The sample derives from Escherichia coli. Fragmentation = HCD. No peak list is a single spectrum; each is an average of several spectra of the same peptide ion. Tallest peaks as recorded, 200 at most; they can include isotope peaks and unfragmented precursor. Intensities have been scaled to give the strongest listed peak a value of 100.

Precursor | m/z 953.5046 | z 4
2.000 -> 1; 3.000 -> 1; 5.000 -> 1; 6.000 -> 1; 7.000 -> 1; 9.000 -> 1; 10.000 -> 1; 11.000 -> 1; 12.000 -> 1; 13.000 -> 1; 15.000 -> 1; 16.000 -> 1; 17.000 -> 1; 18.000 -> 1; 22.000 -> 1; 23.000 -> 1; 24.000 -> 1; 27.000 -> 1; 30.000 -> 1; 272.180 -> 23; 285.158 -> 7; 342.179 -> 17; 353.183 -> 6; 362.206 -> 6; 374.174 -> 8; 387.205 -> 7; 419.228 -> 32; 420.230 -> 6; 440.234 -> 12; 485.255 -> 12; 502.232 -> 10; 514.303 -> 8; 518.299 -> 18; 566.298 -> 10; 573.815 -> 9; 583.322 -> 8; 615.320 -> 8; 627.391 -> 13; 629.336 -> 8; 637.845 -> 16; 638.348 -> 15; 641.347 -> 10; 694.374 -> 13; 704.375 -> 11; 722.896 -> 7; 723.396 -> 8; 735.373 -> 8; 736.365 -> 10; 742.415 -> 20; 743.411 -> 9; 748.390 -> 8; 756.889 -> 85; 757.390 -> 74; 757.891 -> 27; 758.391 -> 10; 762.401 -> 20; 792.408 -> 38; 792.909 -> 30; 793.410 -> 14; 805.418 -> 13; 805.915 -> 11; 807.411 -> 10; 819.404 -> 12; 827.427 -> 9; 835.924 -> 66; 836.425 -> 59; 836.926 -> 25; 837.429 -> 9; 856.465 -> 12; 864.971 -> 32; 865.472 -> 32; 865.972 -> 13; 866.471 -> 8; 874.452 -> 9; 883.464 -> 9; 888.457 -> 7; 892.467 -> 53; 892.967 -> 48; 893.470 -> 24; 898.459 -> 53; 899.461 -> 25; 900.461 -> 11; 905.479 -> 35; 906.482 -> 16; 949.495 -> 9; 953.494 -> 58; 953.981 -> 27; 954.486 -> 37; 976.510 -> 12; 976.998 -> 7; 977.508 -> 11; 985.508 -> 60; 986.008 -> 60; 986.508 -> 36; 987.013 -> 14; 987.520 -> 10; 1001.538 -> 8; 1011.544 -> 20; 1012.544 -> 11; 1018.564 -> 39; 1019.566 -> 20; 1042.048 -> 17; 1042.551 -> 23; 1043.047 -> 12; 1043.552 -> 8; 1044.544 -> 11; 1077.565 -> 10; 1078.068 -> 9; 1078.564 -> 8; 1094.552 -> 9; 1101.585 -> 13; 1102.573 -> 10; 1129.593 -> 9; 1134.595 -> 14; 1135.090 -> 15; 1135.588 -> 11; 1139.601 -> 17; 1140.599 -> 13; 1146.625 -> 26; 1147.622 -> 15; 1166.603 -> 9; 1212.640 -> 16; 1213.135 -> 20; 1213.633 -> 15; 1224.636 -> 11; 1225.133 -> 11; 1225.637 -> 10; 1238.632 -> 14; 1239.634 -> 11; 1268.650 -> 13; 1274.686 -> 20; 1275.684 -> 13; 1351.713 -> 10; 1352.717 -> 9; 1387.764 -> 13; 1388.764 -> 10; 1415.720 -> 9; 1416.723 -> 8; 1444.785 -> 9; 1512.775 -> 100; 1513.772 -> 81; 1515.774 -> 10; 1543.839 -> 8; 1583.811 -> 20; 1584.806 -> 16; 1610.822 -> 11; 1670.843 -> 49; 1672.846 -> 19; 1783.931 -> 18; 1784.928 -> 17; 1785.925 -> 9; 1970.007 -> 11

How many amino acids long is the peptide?
A total of 35 residues.

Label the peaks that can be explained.
mz,ion
285.16,VNA internal
342.18,GVNA internal
362.21,y4
374.17,PFE internal
387.21,WIS internal
419.23,y5
420.23,y5 isotope
485.26,NALW internal
502.23,PFEQ internal
514.30,b5
518.30,y6
573.82,b10(2+)
615.32,PFEQI internal
627.39,b6
629.34,b11-NH3(2+)
637.85,b11(2+)
638.35,b11(2+) isotope
704.38,y7
722.90,b13(2+)
723.40,b13(2+) isotope
742.42,b7
743.41,b7 isotope
756.89,y14(2+)
757.39,y14(2+) isotope
757.89,y14(2+) 2nd isotope
758.39,y14(2+) 3rd isotope
792.41,y15(2+)
792.91,y15(2+) isotope
793.41,y15(2+) 2nd isotope
835.92,y16(2+)
836.43,y16(2+) isotope
836.93,y16(2+) 2nd isotope
837.43,y16(2+) 3rd isotope
856.47,b16-NH3(2+)
864.97,b16(2+)
865.47,b16(2+) isotope
865.97,b16(2+) 2nd isotope
866.47,b16(2+) 3rd isotope
883.46,y17-H2O(2+)
888.46,b8-NH3
892.47,y17(2+)
892.97,y17(2+) isotope
893.47,y17(2+) 2nd isotope
898.46,y9
899.46,y9 isotope
900.46,y9 2nd isotope
905.48,b8
906.48,b8 isotope
976.51,y18-H2O(2+)
977.00,y18-NH3(2+)
977.51,y18-NH3(2+) isotope
985.51,y18(2+)
986.01,y18(2+) isotope
986.51,y18(2+) 2nd isotope
987.01,y18(2+) 3rd isotope
1001.54,b9-NH3
1011.54,y10
1012.54,y10 isotope
1018.56,b9
1019.57,b9 isotope
1042.05,y19(2+)
1042.55,y19(2+) isotope
1043.05,y19(2+) 2nd isotope
1043.55,y19(2+) 3rd isotope
1077.57,y20(2+)
1078.07,y20(2+) isotope
1078.56,y20(2+) 2nd isotope
1129.59,b10-NH3
1134.60,y21(2+)
1135.09,y21(2+) isotope
1135.59,y21(2+) 2nd isotope
1139.60,y11
1140.60,y11 isotope
1146.63,b10
1147.62,b10 isotope
1212.64,y23(2+)
1213.14,y23(2+) isotope
1213.63,y23(2+) 2nd isotope
1268.65,y12
1274.69,b11
1275.68,b11 isotope
1387.76,b12
1388.76,b12 isotope
1415.72,y13
1416.72,y13 isotope
1444.79,b13
1512.78,y14
1513.77,y14 isotope
1583.81,y15
1584.81,y15 isotope
1670.84,y16
1783.93,y17
1784.93,y17 isotope
1785.93,y17 2nd isotope
1970.01,y18

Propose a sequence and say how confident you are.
{"GLTNKLDYLQQLGVNALWISAPFEQIHGWVGGGTK": "99%"}

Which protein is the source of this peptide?
Periplasmic alpha-amylase (malS, P25718), residues 230 to 264.

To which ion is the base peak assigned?
The peak at m/z 1512.775 is y14: the last 14 residues (PFEQIHGWVGGGTK), charge 1+.

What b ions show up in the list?
b5, b6, b7, b8, b9, b10, b11, b12, b13 and b16.